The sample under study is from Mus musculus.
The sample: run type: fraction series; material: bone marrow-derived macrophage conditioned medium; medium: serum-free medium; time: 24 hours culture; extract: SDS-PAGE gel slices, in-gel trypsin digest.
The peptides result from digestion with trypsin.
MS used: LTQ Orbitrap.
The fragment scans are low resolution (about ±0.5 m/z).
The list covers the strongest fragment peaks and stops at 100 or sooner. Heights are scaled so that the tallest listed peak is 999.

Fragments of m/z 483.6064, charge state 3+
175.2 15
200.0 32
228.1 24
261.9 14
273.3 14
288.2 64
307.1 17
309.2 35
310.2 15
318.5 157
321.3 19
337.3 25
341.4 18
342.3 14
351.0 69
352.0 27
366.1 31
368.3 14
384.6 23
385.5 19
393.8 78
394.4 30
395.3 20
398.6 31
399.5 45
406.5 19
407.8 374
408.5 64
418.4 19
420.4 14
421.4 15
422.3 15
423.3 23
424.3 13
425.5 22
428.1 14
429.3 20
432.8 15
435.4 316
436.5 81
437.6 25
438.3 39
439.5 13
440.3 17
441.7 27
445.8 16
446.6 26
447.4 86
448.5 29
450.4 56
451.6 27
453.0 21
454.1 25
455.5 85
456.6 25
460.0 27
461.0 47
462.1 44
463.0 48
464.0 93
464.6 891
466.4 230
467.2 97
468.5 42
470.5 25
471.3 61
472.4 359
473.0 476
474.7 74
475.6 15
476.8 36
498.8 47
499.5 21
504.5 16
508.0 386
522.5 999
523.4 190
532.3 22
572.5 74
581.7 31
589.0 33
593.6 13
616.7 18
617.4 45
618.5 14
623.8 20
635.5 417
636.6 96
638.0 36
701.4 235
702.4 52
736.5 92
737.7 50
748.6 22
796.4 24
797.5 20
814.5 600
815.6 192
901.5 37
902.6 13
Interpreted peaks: y(2) +LR at 288.2 | y(3) +F at 435.4 | y(4) +S at 522.5 | y(5) +I at 635.5 | y(5)^2 at 318.5 | y(6) +L at 748.6 | y(10)^2 at 589.0 | b(6) at 701.4 | b(7) +L at 814.5 | b(7)^2 at 407.8 | b(8)^2 +I at 464.6 | b(9)^2 +S at 508.0 | b(11)^2 +FL at 638.0 | y(5)-18 at 617.4 | b(8)-18^2 at 455.5 | y(3) isotope at 436.5 | y(4) isotope at 523.4 | y(5)-18 isotope at 618.5 | y(5) isotope at 636.6 | b(6) isotope at 702.4 | b(7) isotope at 815.6
Best candidate: (cam)-SQNKDALISFLR
Confidence: 0.60